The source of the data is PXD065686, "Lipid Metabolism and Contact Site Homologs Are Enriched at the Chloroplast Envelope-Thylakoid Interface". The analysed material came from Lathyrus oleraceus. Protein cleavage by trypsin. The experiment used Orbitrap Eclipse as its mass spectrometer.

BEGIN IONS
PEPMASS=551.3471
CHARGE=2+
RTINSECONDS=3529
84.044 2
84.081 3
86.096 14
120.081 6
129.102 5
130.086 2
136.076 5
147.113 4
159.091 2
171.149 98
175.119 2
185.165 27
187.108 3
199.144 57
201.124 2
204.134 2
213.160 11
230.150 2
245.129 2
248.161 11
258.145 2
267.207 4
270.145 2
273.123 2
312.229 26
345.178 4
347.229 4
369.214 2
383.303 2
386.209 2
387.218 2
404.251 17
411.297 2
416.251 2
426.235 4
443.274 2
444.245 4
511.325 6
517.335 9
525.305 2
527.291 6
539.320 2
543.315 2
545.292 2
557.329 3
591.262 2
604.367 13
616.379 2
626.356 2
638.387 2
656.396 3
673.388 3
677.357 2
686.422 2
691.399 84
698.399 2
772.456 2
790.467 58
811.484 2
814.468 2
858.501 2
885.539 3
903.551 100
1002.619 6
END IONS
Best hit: VVLVSSIGVTK
P(correct): 99%
PTMs: none; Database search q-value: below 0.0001; From protein: NAD(P)-binding domain-containing protein (KIW84_022209, A0A9D4YBX7); Protein positions: 192-202; Taxon: Pisum sativum; Observed mass: 1100.680 Da
Identified fragments:
  147.113 y1+ +K
  248.161 y2+ +T
  347.229 y3+ +V
  404.251 y4+ +G
  517.335 y5+ +I
  604.367 y6+ +S
  691.399 y7+ +S
  790.467 y8+ +V
  903.551 y9+ +L
  1002.619 y10+ +V
  199.144 b2+ +VV
  312.229 b3+ +L
  411.297 b4+ +V
  129.102 y1-H2O+
  130.086 y1-NH3+
  230.150 y2-H2O+
  673.388 y7-H2O+
  772.456 y8-H2O+
  885.539 y9-H2O+
  443.274 y9-H2O++
  171.149 a2+
  383.303 a4+
  185.165 VL-CO internal
  187.108 VS internal
  201.124 SI internal
  213.160 VL internal
  258.145 SIG internal
  345.178 SSIG internal
  84.081 K-NH3 immonium
  86.096 L/I immonium